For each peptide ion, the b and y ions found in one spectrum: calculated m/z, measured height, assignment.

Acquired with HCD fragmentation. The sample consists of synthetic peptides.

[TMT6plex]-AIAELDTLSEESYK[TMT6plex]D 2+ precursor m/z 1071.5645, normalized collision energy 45
1143.646 = 1 = b9; 1086.515 = 2 = y7; 1056.614 = 1 = b8; 943.530 = 6 = b7; 870.441 = 3 = y5; 842.482 = 23 = b6;
741.398 = 6 = y4; 727.455 = 6 = b5; 654.366 = 5 = y3; 614.371 = 37 = b4; 491.303 = 13 = y2; 485.328 = 34 = b3;
414.291 = 54 = b2; 301.207 = 100 = b1

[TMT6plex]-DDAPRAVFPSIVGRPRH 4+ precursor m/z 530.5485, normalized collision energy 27
699.883 = 8 = b11++; 668.386 = 5 = y12++; 655.372 = 16 = b16+++; 643.341 = 12 = b10++; 632.867 = 3 = y11++; 603.339 = 1 = b15+++;
592.332 = 15 = y16+++; 583.333 = 5 = y10++; 570.988 = 6 = b14+++; 553.990 = 95 = y15+++; 551.298 = 10 = b8++; 530.311 = 100 = y14+++;
509.799 = 8 = y9++; 477.764 = 2 = b7++; 460.224 = 46 = b2; 409.231 = 3 = y3; 392.711 = 5 = b5++; 345.197 = 11 = b1;
156.077 = 16 = y1

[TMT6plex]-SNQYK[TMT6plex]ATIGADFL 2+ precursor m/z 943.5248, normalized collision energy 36
1455.804 = 2 = y11; 1421.815 = 2 = b9; 1251.710 = 3 = b7; 1164.683 = 2 = y9; 1150.662 = 3 = b6; 1079.625 = 5 = b5;
877.978 = 11 = b12++; 804.443 = 100 = b11++; 746.930 = 16 = b10++; 722.367 = 9 = b4; 711.411 = 31 = b9++; 682.901 = 22 = b8++;
626.359 = 54 = b7++; 575.835 = 23 = b6++; 559.304 = 10 = b3; 431.245 = 8 = b2; 317.202 = 8 = b1; 279.170 = 5 = y2;
132.102 = 1 = y1

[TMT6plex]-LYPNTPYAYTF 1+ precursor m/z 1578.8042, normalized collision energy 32
1413.725 = 6 = b10; 1312.677 = 14 = b9; 1236.557 = 7 = y10; 1149.614 = 28 = b8; 1078.577 = 24 = b7; 1073.494 = 11 = y9;
915.514 = 1 = b6; 862.398 = 4 = y7; 818.461 = 54 = b5; 761.350 = 17 = y6; 717.413 = 38 = b4; 603.370 = 4 = b3;
506.318 = 100 = b2; 343.254 = 51 = b1; 267.134 = 2 = y2